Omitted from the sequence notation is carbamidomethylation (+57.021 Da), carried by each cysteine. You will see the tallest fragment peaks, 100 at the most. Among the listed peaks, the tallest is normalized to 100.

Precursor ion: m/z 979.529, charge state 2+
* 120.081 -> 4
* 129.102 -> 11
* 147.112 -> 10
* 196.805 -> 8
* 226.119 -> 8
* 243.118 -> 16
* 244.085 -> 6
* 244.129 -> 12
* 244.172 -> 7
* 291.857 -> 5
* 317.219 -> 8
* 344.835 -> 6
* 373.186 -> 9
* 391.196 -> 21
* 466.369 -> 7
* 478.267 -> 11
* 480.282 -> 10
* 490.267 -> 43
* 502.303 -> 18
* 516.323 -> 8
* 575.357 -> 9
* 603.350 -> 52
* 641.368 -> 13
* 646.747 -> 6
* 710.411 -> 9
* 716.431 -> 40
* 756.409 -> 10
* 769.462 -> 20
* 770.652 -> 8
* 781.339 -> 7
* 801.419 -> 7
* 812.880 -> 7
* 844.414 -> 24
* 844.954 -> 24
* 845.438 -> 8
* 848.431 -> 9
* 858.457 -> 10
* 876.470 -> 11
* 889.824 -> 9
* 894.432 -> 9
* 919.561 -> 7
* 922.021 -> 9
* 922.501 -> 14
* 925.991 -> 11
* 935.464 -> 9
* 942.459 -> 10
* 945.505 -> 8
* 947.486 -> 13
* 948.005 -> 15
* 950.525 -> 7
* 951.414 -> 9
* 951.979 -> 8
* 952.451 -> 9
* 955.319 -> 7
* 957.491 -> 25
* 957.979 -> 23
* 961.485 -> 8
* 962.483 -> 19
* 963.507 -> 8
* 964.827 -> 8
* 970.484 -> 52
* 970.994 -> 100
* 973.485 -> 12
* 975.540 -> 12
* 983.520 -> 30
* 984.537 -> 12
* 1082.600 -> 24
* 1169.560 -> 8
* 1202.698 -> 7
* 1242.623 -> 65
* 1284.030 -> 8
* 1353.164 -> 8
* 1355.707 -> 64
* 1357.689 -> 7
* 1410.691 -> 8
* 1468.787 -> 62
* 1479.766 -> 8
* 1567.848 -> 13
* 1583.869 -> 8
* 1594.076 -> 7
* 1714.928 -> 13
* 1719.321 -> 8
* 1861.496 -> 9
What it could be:
- DKFVIICVNIFEYGLK 99%
Chemical formula: C93H144N20O24S | Theoretical neutral mass: 1957.0383 Da | Share of listed intensity explained: 43% | Cleavages seen: 11 of 15 | Measured neutral mass: 1957.043 Da | Residues whose order the peaks leave open: N9-E12, G14-L15
Assigned peaks:
F immonium	120.081
y1-H2O	129.102
y1	147.112
b2-H2O	226.119
b2	244.129
y3	317.219
b3-H2O	373.186
b3	391.196
y4	480.282
b4	490.267
a5	575.357
b5	603.350
b6	716.431
b7-H2O	858.457
b7	876.470
y15++	922.021
b8	975.540
y8	983.520
y9	1082.600
y10	1242.623
y11	1355.707
y12	1468.787
y13	1567.848
y14	1714.928

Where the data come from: Fragmented using HCD. Source: synthetic peptides.